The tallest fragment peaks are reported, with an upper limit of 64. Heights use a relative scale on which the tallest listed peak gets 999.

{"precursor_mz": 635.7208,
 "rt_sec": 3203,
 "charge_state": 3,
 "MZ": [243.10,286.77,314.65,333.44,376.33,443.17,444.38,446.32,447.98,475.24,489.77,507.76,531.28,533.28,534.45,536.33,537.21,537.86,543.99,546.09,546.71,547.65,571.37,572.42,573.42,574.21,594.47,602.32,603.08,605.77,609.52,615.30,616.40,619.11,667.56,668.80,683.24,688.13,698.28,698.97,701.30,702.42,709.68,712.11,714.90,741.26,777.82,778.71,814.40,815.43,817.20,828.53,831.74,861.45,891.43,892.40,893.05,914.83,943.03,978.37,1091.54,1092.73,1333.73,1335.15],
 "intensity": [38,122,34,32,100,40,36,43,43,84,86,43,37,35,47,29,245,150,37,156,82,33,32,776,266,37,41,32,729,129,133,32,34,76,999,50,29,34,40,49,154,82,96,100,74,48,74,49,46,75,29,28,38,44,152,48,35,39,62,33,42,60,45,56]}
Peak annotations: y1 +K(+229.16) = 376.33; y2 +V = 475.24; y3 +P = 572.42; y3^2 = 286.77; y4 +E = 701.30; y5 +L = 814.40; y7^2 +SI = 507.76; b6 = 891.43; b6^2 = 446.32; b7 +S = 978.37; b7^2 = 489.77; b8 +I = 1091.54; b8^2 = 546.09; b9^2 +L = 603.08; b10 +E = 1333.73; b10^2 = 667.56; b8-18^2 = 537.21; y3 13C = 573.42; y4 13C = 702.42; b6 13C = 892.40
Best hit: (+229.16)-YNTGLISILEPVK(+229.16) (secure, 99%)
Modified residues: a TMT 6/10/11-plex tag on the N-terminus and a TMT 6/10/11-plex tag on K13
Monoisotopic mass: 1904.1388 Da
Precursor mass error: +0.9 ppm
Explained intensity: 65%
Cleavages seen: 7 of 12
Protein match: Protocadherin Fat 1 (FAT1, Q14517)
Precursor neutral mass: 1904.141 Da
Order taken from the database: Y1-I6

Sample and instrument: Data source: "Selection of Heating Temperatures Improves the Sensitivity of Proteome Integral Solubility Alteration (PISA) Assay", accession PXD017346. organism=Homo sapiens. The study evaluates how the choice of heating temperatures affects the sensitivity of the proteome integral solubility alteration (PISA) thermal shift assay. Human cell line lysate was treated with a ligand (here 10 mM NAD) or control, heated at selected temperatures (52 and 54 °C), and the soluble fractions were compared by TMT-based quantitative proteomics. The sample: material: cell line lysate. Protease for the digest: trypsin. For these measurements the instrument was Orbitrap Fusion and fragmentation was done by CID. Fragments were measured at unit resolution, so match them within 0.5 m/z.